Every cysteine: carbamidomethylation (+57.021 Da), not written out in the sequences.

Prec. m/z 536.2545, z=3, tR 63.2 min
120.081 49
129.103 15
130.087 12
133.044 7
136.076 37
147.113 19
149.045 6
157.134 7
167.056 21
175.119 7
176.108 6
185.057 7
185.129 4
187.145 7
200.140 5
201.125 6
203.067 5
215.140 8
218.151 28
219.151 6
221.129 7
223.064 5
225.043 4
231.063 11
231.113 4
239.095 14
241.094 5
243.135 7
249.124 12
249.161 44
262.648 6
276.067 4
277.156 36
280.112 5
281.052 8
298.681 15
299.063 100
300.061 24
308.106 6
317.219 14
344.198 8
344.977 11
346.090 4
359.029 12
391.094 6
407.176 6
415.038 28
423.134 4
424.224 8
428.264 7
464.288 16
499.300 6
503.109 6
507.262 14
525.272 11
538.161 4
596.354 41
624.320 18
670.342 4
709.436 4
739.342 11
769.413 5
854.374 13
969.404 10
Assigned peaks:
- imm(F), 120.081
- y1-H2O, 129.103
- y1-NH3, 130.087
- imm(C(cam)), 133.044
- imm(Y), 136.076
- y1, 147.113
- TI-CO internal, 187.145
- y2-H2O, 200.140
- y2-NH3, 201.125
- DD-CO internal, 203.067
- TI internal, 215.140
- y2, 218.151
- FT-CO internal, 221.129
- DD internal, 231.063
- FT-H2O internal, 231.113
- FT internal, 249.124
- a2, 249.161
- DC internal, 276.067
- b2, 277.156
- CF-CO internal, 280.112
- CF internal, 308.106
- y3, 317.219
- DDD internal, 346.090
- DDC internal, 391.094
- CFV internal, 407.176
- DCF internal, 423.134
- b3, 424.224
- y4, 464.288
- b4-H2O, 507.262
- b4, 525.272
- DDCF internal, 538.161
- y5, 624.320
- y6, 739.342
- y7, 854.374
- y8, 969.404
Ranking:
#1 YIFTIDDDCFVAK (very strong, 99%)
Precursor mass error: +2.0 ppm
Matched intensity: 55%
Bonds covered: 11 of 12
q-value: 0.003
Stretches of unproven order: Y1-I2

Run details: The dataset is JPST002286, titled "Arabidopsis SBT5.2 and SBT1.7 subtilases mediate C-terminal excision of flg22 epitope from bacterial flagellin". Recorded for this sample: organism: Arabidopsis thaliana; strain: Columbia; material: submerged culture medium; genotype: wild type; medium: B5 liquid medium with 1% sucrose; extract: Lys-C/trypsin digest. Proteins were subjected to digestion with trypsin. MS2 spectra: HCD, acquired on Q Exactive.